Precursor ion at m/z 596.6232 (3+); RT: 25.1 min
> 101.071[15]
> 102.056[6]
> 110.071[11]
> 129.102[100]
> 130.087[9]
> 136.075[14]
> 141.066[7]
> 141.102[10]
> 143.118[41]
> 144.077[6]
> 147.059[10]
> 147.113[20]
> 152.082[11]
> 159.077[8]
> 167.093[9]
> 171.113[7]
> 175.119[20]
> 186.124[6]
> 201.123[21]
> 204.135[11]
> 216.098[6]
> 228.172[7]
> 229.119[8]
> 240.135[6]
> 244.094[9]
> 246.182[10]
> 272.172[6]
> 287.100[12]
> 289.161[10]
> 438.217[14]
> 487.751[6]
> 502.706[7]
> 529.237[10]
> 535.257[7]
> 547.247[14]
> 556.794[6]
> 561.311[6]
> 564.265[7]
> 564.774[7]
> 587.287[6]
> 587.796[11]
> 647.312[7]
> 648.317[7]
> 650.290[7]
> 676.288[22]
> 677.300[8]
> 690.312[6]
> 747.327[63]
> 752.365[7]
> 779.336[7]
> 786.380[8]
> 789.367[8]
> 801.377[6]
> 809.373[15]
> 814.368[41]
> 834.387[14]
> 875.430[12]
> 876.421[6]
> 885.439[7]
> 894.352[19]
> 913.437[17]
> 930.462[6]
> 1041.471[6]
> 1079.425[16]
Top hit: (cam)-LDGRDAEVKAEEENR
Reliability: 0.80
Lower-ranked matches: -
Neutral mass: 1786.848 Da
Assigned peaks: y1 = 175.119 | y2 = 289.161 | y4 = 547.247 | y5 = 676.288 | y6 = 747.327 | y7 = 875.430 | y7(2+) = 438.217 | y8(2+) = 487.751 | y10(2+) = 587.796 | y14(2+) = 809.373 | b1 = 171.113 | b7 = 814.368 | b8 = 913.437 | b10(2+) = 556.794 | y4-H2O = 529.237 | a1 = 143.118 | a7 = 786.380 | a8 = 885.439 | Imm-E = 102.056

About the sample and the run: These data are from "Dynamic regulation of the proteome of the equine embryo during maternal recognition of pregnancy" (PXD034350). Sampled organism(s): Equus caballus. Sample details: material: embryo (conceptus). Digestion: trypsin. Fragmentation: HCD; instrument: Q Exactive HF.